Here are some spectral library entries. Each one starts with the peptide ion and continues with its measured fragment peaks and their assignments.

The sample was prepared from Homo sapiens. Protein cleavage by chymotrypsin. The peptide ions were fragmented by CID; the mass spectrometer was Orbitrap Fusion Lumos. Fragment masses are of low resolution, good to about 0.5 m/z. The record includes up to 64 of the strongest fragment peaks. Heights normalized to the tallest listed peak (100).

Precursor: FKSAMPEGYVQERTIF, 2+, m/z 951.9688
```
428.3 ... 4
446.3 ... 3
489.4 ... 3
536.5 ... 4 (y4)
547.3 ... 3 (b5-H2O)
565.4 ... 14 (b5)
566.4 ... 4 (b5 13C)
665.5 ... 4 (y5)
769.6 ... 3
791.5 ... 6 (b7)
792.4 ... 2 (b7 13C)
793.5 ... 8 (y6)
794.6 ... 3 (y6 13C)
795.7 ... 2
804.2 ... 4
812.9 ... 2
813.7 ... 3
848.5 ... 2 (b8)
852.0 ... 4
855.5 ... 4
856.2 ... 5
860.9 ... 12
861.8 ... 4
869.8 ... 43 (b15²⁺ or y15-H2O²⁺)
870.7 ... 16
878.8 ... 6
880.5 ... 2
892.6 ... 7 (y7)
893.6 ... 3 (y7 13C)
898.5 ... 4
899.6 ... 2
916.5 ... 9
917.5 ... 2
934.5 ... 13
935.6 ... 5
943.3 ... 4
944.2 ... 5
977.8 ... 5
1011.6 ... 4 (b9)
1055.7 ... 3 (y8)
1110.6 ... 5 (b10)
1111.6 ... 3 (b10 13C)
1112.6 ... 15 (y9)
1113.6 ... 9 (y9 13C)
1114.7 ... 2
1173.7 ... 3
1241.7 ... 3 (y10)
1242.7 ... 2 (y10 13C)
1320.7 ... 2 (y11-H2O)
1321.7 ... 2 (y11-NH3)
1338.8 ... 100 (y11)
1339.7 ... 70 (y11 13C)
1340.7 ... 22
1341.7 ... 2
1367.7 ... 4 (b12)
1368.7 ... 3 (b12 13C)
1469.8 ... 9 (y12)
1470.8 ... 7 (y12 13C)
1471.8 ... 2
1540.8 ... 6 (y13)
1541.8 ... 5 (y13 13C)
1627.8 ... 14 (y14)
1628.8 ... 12 (y14 13C)
1629.8 ... 5
```
Confidence in the match: very high, 99%

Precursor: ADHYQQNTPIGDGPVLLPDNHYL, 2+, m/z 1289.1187
```
758.4 ... 71 (y6)
759.4 ... 28 (y6 13C)
871.5 ... 39 (y7)
872.5 ... 21 (y7 13C)
955.3 ... 28
956.2 ... 20
958.5 ... 31 (b8)
959.4 ... 16 (b8 13C)
984.5 ... 19 (y8)
1109.9 ... 31
1110.8 ... 18
1124.6 ... 28
1125.6 ... 17
1126.8 ... 36
1127.8 ... 22
1144.9 ... 24
1146.3 ... 23
1168.7 ... 37 (b10)
1169.6 ... 18 (b10 13C)
1183.5 ... 63
1184.4 ... 34
1196.4 ... 40 (y21²⁺)
1197.2 ... 18
1220.4 ... 21
1221.5 ... 16
1222.6 ... 27
1223.7 ... 65 (b22²⁺)
1224.6 ... 62
1225.6 ... 41
1237.7 ... 100 (y11)
1238.7 ... 59 (y11 13C)
1239.8 ... 26
1244.8 ... 18 (y22-H2O²⁺)
1245.7 ... 17
1248.8 ... 15
1251.3 ... 15
1253.7 ... 16 (y22²⁺)
1257.9 ... 28
1262.7 ... 15
1270.7 ... 26
1271.7 ... 79
1272.8 ... 35
1280.8 ... 15
1323.7 ... 16 (b12-NH3)
1340.6 ... 81 (b12)
1341.7 ... 56 (b12 13C)
1342.7 ... 16
1357.4 ... 19
1409.7 ... 26 (y13)
1410.8 ... 18 (y13 13C)
1411.8 ... 41
1412.7 ... 23
1453.7 ... 16
1500.7 ... 19
1501.8 ... 17
1593.8 ... 19 (b15)
1619.9 ... 33 (y15)
1620.9 ... 35 (y15 13C)
1621.9 ... 15
1706.9 ... 31 (b16)
1707.8 ... 24 (b16 13C)
1819.9 ... 67 (b17)
1820.9 ... 61 (b17 13C)
1822.0 ... 27
```
Confidence in the match: very high, 99%